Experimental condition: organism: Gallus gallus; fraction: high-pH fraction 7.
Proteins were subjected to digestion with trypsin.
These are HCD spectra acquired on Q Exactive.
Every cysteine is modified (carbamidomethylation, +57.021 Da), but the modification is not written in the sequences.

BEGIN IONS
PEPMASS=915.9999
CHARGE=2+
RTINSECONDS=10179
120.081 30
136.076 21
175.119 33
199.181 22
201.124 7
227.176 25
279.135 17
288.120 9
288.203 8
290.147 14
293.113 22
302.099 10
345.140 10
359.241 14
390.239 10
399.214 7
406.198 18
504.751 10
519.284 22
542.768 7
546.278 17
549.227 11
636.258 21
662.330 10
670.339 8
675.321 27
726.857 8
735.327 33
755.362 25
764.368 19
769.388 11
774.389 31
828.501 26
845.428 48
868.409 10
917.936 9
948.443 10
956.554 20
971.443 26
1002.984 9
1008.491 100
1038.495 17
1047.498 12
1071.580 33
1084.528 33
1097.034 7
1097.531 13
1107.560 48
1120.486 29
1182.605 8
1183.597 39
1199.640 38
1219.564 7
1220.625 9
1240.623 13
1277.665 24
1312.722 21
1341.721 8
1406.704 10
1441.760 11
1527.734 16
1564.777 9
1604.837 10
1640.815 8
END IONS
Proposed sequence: LIYELQDQGGELLALR [99%]
Formula: C82H135N21O26 | Theoretical neutral mass: 1829.9887 Da | Precursor mass error: -1.9 ppm | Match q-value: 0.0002 | From protein: histidine--tRNA ligase (HARS2, A0A8V0Y773) | Position in protein: 108-123 | Species: Gallus gallus | Observed mass: 1829.985 Da | Residues the ladder does not order: G9-L13
Ions assigned:
y11: 1199.640
y1: 175.119
y10: 1071.580
y8: 828.501
b2: 227.176
b4: 519.284
a2: 199.181
y12: 1312.722
imm(Y): 136.076
y9: 956.554
internal-IYE: 406.198
y3: 359.241
y13: 1441.760
y14: 1604.837
b3: 390.239
y11-NH3: 1182.605
y2: 288.203